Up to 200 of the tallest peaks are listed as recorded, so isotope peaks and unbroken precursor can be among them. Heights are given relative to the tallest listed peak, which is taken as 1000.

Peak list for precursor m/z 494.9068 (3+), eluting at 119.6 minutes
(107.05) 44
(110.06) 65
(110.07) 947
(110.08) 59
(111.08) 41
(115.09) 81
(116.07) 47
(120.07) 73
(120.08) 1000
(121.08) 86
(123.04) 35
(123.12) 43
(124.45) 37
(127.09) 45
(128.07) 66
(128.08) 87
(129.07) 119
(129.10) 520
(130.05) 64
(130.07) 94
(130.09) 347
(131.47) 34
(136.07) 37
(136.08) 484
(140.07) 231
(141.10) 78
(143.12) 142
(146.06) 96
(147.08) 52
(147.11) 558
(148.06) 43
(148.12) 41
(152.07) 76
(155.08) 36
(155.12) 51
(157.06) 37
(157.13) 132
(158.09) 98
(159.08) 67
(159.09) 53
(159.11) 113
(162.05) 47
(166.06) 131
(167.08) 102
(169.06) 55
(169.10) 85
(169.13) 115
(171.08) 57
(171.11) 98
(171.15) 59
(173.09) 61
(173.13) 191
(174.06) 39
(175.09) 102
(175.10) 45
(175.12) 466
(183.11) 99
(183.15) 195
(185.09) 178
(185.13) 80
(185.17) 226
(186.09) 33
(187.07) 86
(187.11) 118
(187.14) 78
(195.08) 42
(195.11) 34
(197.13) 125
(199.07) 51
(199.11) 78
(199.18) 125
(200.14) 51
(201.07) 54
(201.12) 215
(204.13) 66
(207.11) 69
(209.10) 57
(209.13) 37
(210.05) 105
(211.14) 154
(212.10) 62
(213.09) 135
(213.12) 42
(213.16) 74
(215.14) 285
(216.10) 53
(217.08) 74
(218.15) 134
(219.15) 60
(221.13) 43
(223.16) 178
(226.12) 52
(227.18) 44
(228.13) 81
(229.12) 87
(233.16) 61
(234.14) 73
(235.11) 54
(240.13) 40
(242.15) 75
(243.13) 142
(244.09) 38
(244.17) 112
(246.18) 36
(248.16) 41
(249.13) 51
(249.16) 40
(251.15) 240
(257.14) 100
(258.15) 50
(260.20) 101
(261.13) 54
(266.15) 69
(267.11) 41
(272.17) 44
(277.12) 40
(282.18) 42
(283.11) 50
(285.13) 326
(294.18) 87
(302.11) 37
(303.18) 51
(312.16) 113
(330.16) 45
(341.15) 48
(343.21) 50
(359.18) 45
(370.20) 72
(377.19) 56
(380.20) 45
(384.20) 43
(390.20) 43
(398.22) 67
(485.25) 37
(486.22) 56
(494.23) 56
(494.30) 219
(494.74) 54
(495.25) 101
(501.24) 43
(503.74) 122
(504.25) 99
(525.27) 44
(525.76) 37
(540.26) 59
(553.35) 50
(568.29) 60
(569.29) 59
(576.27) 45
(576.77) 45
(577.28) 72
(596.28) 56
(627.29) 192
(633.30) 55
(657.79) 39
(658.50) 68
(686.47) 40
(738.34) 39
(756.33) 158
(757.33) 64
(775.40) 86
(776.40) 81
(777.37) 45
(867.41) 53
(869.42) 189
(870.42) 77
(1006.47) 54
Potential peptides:
  ETVFHLESYW(+15.99)R, probability 0.90
Calculated mass: 1481.6939 Da
Mass error: +3.1 ppm
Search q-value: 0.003
From protein: Protein irg-7 (irg-7, A0A131MBU3)
Organism: Caenorhabditis elegans
Observed mass: 1481.699 Da
Explained peaks: 175.12 (y1); 377.19 (y2); 540.26 (y3); 627.29 (y4); 756.33 (y5); 869.42 (y6); 1006.47 (y7); 503.74 (y7(2+)); 577.28 (y8(2+)); 330.16 (b3); 158.09 (y1-NH3); 213.09 (b2-H2O); 312.16 (b3-H2O); 596.28 (b5-H2O); 384.20 (int. VFH); 398.22 (int. FHL); 485.25 (int. TVFH); 110.07 (imm. H); 120.08 (imm. F); 136.08 (imm. Y); 159.09 (imm. W); 111.08 (imm. H iso1); 121.08 (imm. F iso1); 504.25 (y7(2+) iso1); 757.33 (y5 iso1)

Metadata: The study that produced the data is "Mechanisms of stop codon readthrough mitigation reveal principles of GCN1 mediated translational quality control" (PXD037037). Organisms in this study: Caenorhabditis elegans and Homo sapiens. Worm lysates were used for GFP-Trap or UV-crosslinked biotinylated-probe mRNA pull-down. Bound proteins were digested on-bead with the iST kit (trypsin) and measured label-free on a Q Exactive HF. Protease: trypsin. Fragmentation was carried out by HCD, with Q Exactive HF as the instrument.